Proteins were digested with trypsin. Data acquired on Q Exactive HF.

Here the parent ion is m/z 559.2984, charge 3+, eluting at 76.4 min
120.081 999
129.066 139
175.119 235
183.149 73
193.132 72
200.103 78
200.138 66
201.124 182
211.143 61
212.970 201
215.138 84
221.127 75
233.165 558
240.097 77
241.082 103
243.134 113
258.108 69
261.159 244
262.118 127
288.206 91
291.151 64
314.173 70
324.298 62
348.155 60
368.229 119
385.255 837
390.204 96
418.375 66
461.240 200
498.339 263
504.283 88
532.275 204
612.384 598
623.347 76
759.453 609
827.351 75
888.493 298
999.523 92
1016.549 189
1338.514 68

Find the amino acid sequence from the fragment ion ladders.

Precursor neutral mass is 1674.873 Da (m/z 559.2984, charge state 3+).

The y series is read from the C-terminus and starts from water plus a proton (19.018):
y1 175.119: +156.101 = R
y2 288.206: +113.087 = L/I
y3 385.255: +97.049 = P
y4 498.339: +113.084 = L/I
y5 612.384: +114.045 = N
y6 759.453: +147.069 = F
y7 888.493: +129.040 = E
y8 1016.549: +128.056 = Q
Mass difference, last y ion to MH+: 659.33 = a stretch that the mass alone does not identify

b series, read from the N-terminus, starting from a proton (1.007):
b2 261.159: +260.152 = possibly F + L/I (order not shown)
b3 390.204: +129.045 = E
b4 461.240: +71.036 = A
b5 532.275: +71.035 = A

Across the two ladders, b 532.275 to the complement of y 1016.549: 128.06 = Q

The steps fix [260.152]EAAQQEFNLPLR, where a mass stands for residues that they leave open. L stands for leucine or isoleucine, which have the same mass.

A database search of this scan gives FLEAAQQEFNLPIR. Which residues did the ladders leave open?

260.152 Da is FL, whose residues add up to 260.152.
Its calculated mass is 1674.873 Da, and the precursor gives 1674.873.

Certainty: 99%
Fragment annotation:
120.081 F immonium
385.255 y3
759.453 y6
612.384 y5
233.165 a2
888.493 y7
498.339 y4
261.159 b2
175.119 y1
532.275 b5
461.240 b4
1016.549 y8
262.118 internal FN
368.229 y3-NH3
243.134 internal LE
390.204 b3
999.523 y8-NH3
288.206 y2
504.283 a5
215.138 internal LE-CO
200.103 internal AQ
240.097 internal QE-H2O
183.149 internal LP-CO
193.132 y3^2+
314.173 internal LEA
258.108 internal QE
211.143 internal LP